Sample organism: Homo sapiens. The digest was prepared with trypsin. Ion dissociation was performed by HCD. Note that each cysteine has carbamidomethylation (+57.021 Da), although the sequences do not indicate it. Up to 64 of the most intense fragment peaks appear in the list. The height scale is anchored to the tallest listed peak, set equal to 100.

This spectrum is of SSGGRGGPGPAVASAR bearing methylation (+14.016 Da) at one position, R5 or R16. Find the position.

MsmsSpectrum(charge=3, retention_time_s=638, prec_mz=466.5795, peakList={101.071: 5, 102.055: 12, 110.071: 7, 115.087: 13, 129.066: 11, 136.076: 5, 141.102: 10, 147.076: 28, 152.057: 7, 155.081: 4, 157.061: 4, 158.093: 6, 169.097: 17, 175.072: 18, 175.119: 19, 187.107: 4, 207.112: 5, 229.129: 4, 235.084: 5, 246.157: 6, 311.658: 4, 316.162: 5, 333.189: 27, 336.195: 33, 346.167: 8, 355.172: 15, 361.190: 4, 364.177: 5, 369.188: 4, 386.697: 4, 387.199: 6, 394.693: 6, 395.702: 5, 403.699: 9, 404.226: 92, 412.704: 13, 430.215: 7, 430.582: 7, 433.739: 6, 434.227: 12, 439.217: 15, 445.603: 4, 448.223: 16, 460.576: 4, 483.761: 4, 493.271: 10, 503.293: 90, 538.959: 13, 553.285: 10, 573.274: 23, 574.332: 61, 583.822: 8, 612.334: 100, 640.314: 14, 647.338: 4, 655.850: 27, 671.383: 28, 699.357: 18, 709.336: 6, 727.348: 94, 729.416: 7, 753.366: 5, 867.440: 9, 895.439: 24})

Placement on R5 fits y4 at 404.226, y5 at 503.293 and b9 at 727.348; placement on R16 does not. The modification sits at R5, so the peptide is SSGGR(+14.02)GGPGPAVASAR.

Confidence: 0.99
Ion assignments: 612.334 -> y14 2+, 727.348 -> b9, 404.226 -> y4, 503.293 -> y5, 574.332 -> y6, 336.195 -> y7 2+, 671.383 -> y7, 147.076 -> a2, 333.189 -> y3, 655.850 -> y15 2+, 895.439 -> b11, 573.274 -> b7, 175.119 -> y1, 175.072 -> b2, 699.357 -> a9, 169.097 -> internal PA, 448.223 -> b11 2+, 355.172 -> b9-H2O 2+, 439.217 -> b11-H2O 2+, 412.704 -> b10 2+, 141.102 -> internal PA-CO, 403.699 -> b10-H2O 2+, 867.440 -> a11, 583.822 -> y13 2+, 246.157 -> y2, 709.336 -> b9-H2O, 158.093 -> y1-NH3, 387.199 -> y4-NH3, 364.177 -> b9 2+, 316.162 -> y3-NH3, 155.081 -> internal GP, 647.338 -> y15-NH3 2+, 460.576 -> precursor-H2O 3+, 229.129 -> y2-NH3, 157.061 -> b2-H2O